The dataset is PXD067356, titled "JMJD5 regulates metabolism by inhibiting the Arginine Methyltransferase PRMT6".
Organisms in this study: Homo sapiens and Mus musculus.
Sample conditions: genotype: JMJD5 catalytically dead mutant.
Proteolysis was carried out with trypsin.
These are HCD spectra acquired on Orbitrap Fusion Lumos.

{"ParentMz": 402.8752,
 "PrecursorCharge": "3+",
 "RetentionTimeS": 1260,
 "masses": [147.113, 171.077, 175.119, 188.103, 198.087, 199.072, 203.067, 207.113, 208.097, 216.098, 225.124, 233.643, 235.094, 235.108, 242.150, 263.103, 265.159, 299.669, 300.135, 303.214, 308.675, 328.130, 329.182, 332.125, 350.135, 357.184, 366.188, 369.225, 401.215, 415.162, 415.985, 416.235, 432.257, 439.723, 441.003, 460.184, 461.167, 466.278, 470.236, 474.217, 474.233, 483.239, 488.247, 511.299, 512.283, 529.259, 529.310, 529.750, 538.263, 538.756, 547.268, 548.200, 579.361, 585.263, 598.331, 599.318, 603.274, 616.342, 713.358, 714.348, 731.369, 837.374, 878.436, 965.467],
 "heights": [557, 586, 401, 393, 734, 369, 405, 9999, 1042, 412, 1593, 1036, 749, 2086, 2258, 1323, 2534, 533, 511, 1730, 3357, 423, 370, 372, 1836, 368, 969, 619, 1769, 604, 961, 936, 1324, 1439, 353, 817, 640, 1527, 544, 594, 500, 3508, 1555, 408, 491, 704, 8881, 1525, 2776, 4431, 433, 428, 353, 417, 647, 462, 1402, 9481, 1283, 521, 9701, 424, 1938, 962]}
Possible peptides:
  LQSFDSPERK (prob. 0.99)
Modifications: none
Formula: C52H83N15O18
Calculated mass: 1205.6041 Da
Mass error: -0.2 ppm
Bonds covered: 9 of 9
Precursor neutral mass: 1205.604 Da
Residues the ladder does not order: none
Matched peaks: int(SF-28) 207.113, y6 731.369, y5 616.342, y4 529.310, y9-17^2 538.756, y8^2 483.239, y5^2 308.675, y9-18^2 538.263, y4^2 265.159, b2 242.150, int(SF) 235.108, y7 878.436, int(SFD) 350.135, y2 303.214, b2-17 225.124, y7^2 439.723, y3 432.257, int(FD) 263.103, y6-18 713.358, y6^2 366.188, y8 965.467, int(QS-18) 198.087, y5-18 598.331, y1 147.113, int(SPER) 470.236, y5-18^2 299.669, y6-17 714.348, y8-18^2 474.233, y4-17 512.283, y5-17 599.318, y9^2 547.268, int(QS) 216.098, y4-18 511.299, int(DS) 203.067, int(QS-28) 188.103, int(SFD-18) 332.125, b3 329.182, y6-18^2 357.184